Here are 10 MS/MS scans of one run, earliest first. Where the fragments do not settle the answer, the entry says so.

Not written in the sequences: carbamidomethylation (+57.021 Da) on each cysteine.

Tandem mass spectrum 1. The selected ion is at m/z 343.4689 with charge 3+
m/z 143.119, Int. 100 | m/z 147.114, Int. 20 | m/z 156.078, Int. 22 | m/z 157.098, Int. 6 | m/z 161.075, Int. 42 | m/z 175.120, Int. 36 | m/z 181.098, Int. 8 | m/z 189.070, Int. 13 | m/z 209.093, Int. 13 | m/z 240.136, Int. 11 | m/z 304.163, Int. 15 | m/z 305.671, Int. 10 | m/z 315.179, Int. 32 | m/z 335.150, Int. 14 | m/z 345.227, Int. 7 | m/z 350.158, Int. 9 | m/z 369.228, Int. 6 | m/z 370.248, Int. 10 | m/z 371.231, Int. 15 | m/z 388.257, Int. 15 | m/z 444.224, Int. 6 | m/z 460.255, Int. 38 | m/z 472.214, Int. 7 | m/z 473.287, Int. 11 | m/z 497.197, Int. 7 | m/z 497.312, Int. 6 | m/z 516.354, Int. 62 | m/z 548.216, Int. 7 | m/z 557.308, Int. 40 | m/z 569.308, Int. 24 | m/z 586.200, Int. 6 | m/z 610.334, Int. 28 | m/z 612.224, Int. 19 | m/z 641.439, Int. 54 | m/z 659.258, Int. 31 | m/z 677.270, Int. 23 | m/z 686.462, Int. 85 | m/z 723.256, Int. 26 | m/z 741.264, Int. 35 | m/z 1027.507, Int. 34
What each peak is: 156.08: y1, 157.10: b2, 350.16: y3, 497.20: y4, 612.22: y5, 677.27: y6-CH4SO, 723.26: y6-H2O, 741.26: y6
Putative peptide: VGMEDM[Oxidation]GHH - 0.90

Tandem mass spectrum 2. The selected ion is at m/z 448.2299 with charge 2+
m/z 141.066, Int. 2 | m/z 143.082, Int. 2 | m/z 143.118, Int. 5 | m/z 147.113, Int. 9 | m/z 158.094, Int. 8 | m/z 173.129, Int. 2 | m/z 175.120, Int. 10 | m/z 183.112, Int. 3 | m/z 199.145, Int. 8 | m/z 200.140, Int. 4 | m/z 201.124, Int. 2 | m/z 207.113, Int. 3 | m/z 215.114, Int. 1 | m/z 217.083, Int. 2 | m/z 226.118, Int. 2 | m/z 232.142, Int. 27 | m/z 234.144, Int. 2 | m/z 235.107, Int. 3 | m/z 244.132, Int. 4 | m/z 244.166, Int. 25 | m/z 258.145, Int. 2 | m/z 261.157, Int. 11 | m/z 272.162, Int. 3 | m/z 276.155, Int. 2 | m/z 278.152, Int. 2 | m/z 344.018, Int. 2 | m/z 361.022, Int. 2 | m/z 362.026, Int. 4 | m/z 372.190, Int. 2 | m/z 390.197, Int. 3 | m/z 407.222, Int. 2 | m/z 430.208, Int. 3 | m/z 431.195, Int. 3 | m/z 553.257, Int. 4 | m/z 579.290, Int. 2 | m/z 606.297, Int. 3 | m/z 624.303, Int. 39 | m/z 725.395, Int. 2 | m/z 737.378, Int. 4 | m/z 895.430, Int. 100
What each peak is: 147.11: y1, 173.13: a2, 183.11: b2-H2O, 201.12: b2, 244.17: a3, 258.15: y2-H2O, 272.16: b3, 276.16: y2, 372.19: y3-H2O, 390.20: y3, 606.30: y5-H2O, 624.30: y5
Putative peptide: ISASFNEK - 0.98

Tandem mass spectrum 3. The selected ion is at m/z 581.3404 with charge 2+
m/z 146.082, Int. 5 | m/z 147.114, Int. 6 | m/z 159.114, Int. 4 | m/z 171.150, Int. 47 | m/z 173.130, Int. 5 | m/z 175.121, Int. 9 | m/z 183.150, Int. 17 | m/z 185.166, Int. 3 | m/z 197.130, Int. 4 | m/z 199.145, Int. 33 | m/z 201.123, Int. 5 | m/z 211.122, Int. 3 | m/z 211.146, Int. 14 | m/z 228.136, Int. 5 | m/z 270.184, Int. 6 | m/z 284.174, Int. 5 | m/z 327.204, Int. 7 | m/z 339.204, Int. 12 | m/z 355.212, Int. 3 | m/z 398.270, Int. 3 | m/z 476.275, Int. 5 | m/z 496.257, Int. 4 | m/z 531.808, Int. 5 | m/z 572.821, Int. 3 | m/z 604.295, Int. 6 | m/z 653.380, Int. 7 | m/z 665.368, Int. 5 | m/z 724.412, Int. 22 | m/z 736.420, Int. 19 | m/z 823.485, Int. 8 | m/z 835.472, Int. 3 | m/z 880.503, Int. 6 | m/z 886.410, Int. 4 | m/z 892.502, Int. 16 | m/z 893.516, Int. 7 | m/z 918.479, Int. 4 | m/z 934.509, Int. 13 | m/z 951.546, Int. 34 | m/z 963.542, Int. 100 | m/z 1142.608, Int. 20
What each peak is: none made
Putative peptide: unidentified

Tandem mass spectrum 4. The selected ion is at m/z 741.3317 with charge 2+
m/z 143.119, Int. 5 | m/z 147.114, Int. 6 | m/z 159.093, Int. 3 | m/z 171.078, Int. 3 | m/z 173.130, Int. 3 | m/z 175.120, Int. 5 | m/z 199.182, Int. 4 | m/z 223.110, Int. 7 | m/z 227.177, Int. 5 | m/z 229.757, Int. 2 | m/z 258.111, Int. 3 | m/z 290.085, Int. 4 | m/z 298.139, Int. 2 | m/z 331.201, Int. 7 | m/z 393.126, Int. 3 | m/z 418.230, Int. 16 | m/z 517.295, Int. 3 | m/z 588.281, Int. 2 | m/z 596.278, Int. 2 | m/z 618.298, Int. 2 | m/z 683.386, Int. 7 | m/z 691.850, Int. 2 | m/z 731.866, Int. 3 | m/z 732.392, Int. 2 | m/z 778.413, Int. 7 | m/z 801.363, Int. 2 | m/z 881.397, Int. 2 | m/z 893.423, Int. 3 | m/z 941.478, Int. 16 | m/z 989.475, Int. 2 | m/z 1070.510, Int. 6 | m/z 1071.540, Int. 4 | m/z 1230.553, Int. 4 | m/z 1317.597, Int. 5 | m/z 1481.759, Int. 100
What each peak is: none made
Putative peptide: no peptide assigned

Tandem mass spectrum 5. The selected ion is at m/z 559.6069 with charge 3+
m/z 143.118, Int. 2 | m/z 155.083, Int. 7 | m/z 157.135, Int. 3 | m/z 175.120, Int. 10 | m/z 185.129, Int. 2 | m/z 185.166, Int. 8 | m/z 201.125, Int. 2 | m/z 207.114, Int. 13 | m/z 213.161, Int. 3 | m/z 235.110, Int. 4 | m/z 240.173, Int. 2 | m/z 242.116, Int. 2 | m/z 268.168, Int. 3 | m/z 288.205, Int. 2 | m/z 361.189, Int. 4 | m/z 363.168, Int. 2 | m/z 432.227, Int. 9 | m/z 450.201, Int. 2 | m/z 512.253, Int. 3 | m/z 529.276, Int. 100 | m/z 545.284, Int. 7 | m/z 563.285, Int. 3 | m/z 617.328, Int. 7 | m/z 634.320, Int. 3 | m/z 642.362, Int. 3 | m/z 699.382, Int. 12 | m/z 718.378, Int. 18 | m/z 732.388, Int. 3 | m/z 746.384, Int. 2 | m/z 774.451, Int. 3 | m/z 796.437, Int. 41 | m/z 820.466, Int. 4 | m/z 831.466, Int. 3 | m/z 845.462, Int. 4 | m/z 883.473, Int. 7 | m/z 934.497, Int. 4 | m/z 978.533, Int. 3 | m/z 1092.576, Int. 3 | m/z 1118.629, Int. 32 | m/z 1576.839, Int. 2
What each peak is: 155.08: int(PG), 157.14: int(LA-CO), 175.12: y1, 185.13: int(LA), 201.13: int(SL), 207.11: a2, 235.11: b2, 242.12: int(SPG), 268.17: int(PGL), 361.19: y3, 363.17: b3, 432.23: y4, 450.20: b4, 512.25: y5-NH3, 529.28: y5, 563.29: b5, 634.32: b6, 642.36: y6, 699.38: y7, 796.44: y8, 883.47: y9
Putative peptide: SFQSLACSPGLPAADR - 0.99
Probable second peptide in the scan: VLAGDKNFITAEELR (3+), giving 213.16: b2, 288.21: y2, 617.33: y5, 718.38: y6, 831.47: y7, 845.46: b8, 978.53: y8, 1092.58: y9, 1576.84: y14

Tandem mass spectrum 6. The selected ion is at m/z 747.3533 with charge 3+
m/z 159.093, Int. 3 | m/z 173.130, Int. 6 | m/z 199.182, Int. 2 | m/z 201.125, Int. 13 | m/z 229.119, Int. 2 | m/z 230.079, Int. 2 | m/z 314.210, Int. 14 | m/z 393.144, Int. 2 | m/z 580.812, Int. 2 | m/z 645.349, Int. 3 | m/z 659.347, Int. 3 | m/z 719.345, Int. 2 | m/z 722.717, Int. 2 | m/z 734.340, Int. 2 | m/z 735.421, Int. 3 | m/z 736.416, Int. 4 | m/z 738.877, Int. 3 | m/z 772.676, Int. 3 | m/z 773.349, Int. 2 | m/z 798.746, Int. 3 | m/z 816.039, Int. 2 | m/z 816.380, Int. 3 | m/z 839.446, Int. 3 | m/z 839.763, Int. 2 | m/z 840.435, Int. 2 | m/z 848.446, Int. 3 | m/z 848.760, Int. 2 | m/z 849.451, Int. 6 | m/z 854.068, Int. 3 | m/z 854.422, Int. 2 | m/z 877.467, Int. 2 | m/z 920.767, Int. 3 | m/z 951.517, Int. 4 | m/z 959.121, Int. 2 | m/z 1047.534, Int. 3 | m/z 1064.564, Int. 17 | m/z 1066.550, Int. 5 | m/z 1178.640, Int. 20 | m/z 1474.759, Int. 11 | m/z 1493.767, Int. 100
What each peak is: none made
Putative peptide: none found

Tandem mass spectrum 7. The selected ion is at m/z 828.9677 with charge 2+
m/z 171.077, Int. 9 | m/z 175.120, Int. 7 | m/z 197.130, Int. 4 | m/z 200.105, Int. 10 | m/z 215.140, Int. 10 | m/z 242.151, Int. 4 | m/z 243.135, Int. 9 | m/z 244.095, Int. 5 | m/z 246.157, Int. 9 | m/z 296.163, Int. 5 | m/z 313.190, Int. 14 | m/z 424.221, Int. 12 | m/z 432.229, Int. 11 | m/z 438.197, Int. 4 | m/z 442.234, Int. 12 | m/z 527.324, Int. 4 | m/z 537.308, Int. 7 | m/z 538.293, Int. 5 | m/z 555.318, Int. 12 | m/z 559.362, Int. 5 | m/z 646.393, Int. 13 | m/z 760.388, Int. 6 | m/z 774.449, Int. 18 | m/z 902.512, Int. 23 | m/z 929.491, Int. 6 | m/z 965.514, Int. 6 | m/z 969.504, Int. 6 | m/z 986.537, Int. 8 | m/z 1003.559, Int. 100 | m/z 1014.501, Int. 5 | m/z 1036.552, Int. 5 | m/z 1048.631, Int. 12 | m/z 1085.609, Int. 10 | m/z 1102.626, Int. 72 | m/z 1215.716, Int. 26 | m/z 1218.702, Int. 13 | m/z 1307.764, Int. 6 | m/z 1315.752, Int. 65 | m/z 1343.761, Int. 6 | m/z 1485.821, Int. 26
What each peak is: 175.12: y1, 200.11: int(AQ), 215.14: a2, 242.15: int(QL), 243.14: b2, 246.16: y2, 296.16: b3-H2O, 313.19: int(LAQ), 424.22: b4-H2O, 442.23: b4, 527.32: a5, 537.31: b5-H2O, 538.29: b5-NH3, 555.32: b5, 559.36: y5, 646.39: y6, 774.45: y7, 902.51: y8, 986.54: y9-NH3, 1003.56: y9, 1085.61: y10-NH3, 1102.63: y10, 1215.72: y11, 1343.76: y12
Putative peptide: ELAQLVTQQSSLIAR - 0.99

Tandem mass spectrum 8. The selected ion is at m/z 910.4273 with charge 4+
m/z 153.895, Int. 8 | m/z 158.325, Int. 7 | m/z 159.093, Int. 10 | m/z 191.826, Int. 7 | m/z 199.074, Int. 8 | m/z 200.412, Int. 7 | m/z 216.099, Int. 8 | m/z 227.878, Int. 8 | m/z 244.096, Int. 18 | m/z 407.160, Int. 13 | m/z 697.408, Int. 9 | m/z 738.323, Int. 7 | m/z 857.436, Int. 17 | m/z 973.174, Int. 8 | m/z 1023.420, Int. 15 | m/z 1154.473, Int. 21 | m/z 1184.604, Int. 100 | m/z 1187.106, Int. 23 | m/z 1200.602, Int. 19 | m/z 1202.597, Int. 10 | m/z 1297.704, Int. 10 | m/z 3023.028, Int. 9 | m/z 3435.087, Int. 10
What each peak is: 159.09: Imm-W, 216.10: a2, 244.10: b2, 407.16: b3, 697.41: y6, 738.32: b6, 857.44: y14++, 1154.47: b10, 1184.60: y10
Putative peptide: NEYAM[Oxidation]IGNNMITCINGIWTELPMCVATHQLK - 0.80 / NEYAMIGNNM[Oxidation]ITCINGIWTELPMCVATHQLK - 0.05
Localization is not certain.

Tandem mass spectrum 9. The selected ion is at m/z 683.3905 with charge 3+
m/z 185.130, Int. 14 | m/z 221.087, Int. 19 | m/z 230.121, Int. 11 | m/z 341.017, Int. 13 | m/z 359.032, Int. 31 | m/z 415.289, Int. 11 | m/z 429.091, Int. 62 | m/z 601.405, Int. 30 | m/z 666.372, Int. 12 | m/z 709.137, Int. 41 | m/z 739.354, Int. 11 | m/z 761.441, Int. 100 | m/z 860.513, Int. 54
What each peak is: 185.13: b2, 601.41: y5, 761.44: y6, 860.51: y7
Putative peptide: IALQGTLLNTYVCSILIR - 0.60

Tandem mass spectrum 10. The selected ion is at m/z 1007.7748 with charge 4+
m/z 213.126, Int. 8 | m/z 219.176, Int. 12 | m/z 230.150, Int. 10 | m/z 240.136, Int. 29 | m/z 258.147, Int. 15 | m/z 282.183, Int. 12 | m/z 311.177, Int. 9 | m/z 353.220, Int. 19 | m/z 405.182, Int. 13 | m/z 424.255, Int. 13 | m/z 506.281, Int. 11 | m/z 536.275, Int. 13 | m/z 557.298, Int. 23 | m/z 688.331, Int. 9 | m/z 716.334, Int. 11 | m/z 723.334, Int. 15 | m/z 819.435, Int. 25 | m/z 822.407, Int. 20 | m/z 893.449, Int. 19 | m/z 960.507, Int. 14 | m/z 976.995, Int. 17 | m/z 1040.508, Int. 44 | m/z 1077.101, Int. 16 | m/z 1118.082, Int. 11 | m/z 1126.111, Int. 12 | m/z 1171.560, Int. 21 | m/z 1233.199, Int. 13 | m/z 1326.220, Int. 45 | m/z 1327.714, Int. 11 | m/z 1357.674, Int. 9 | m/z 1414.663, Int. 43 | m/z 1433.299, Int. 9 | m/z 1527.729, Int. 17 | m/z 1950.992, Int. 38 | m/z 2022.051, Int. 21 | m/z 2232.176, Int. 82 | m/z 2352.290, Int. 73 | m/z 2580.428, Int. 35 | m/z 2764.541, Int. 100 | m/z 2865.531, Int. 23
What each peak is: 240.14: int(TVG-H2O), 258.15: int(TVG), 282.18: int(PLA), 311.18: int(PVGG), 405.18: b4-H2O, 536.28: b5, 723.33: y6, 819.44: b8-H2O, 822.41: y7, 893.45: y8, 1040.51: y9, 1171.56: y10, 1414.66: y12, 1527.73: y13, 1950.99: y18, 2022.05: y19, 2232.18: y21
Putative peptide: SYTAISTIPETVGYSLLPLAPVGGIIGWMFAVEQDGFK - 0.90

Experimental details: The sample was obtained from Homo sapiens. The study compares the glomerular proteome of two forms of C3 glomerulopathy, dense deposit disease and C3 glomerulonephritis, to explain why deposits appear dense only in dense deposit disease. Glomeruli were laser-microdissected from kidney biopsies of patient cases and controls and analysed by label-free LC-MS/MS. Recorded for this sample: material: laser-microdissected glomeruli (FFPE kidney biopsy); clinical group: C3 glomerulonephritis. Enzyme used for proteolysis: trypsin.